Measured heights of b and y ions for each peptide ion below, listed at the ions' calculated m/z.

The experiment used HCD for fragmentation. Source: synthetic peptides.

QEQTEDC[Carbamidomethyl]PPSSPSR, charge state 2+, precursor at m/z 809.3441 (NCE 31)
175.119, 2 (y1);
258.108, 13 (b2);
262.151, 2 (y2);
359.204, 24 (y3);
364.190, 5 (y7^2+);
386.167, 9 (b3);
444.206, 1 (y8^2+);
446.236, 13 (y4);
487.215, 3 (b4);
533.268, 5 (y5);
616.257, 2 (b5);
616.764, 1 (y11^2+);
630.321, 21 (y6);
680.794, 3 (y12^2+);
727.373, 100 (y7);
731.284, 4 (b6);
887.404, 39 (y8);
891.315, 4 (b7);
988.368, 1 (b8);
1002.431, 32 (y9);
1131.474, 20 (y10);
1232.521, 24 (y11);
1360.580, 10 (y12);
1489.622, 1 (y13)

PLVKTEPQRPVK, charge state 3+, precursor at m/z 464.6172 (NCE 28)
147.113, 22 (y1);
211.144, 43 (b2);
310.213, 7 (b3);
334.703, 9 (b6^2+);
362.727, 30 (y6^2+);
541.819, 36 (y9^2+);
591.354, 100 (y10^2+);
623.369, 20 (b11^2+);
647.896, 53 (y11^2+);
724.446, 23 (y6);
954.537, 9 (y8)

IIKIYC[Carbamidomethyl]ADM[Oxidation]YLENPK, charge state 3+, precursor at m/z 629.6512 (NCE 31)
147.113, 11 (y1);
227.175, 32 (b2);
244.166, 81 (y2);
300.671, 2 (y5^2+);
355.270, 15 (b3);
358.208, 39 (y3);
396.228, 4 (b6^2+);
431.746, 1 (b7^2+);
455.721, 9 (y7^2+);
468.354, 25 (b4);
487.251, 63 (y4);
489.260, 13 (b8^2+);
513.234, 3 (y8^2+);
562.778, 2 (b9^2+);
600.335, 100 (y5);
628.768, 9 (y10^2+);
631.418, 12 (b5);
710.300, 5 (y11^2+);
763.398, 99 (y6);
766.842, 1 (y12^2+);
791.448, 8 (b6);
822.394, 7 (b13^2+);
830.889, 43 (y13^2+);
862.486, 6 (b7);
887.431, 15 (y14^2+);
910.434, 22 (y7);
977.512, 25 (b8);
1025.461, 20 (y8);
1096.498, 13 (y9);
1124.548, 10 (b9);
1256.529, 7 (y10);
1287.611, 4 (b10);
1419.592, 8 (y11);
1532.676, 2 (y12)

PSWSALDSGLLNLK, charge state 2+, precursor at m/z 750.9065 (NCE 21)
147.113, 31 (y1);
185.092, 49 (b2);
260.197, 25 (y2);
371.171, 38 (b3);
374.240, 49 (y3);
458.203, 40 (b4);
487.324, 23 (y4);
529.241, 53 (b5);
642.325, 73 (b6);
657.429, 22 (y6);
658.864, 91 (y12^2+);
757.352, 58 (b7);
859.488, 99 (y8);
972.572, 100 (y9);
1043.609, 65 (y10);
1127.573, 19 (b11);
1130.642, 74 (y11);
1316.721, 40 (y12);
1403.753, 13 (y13)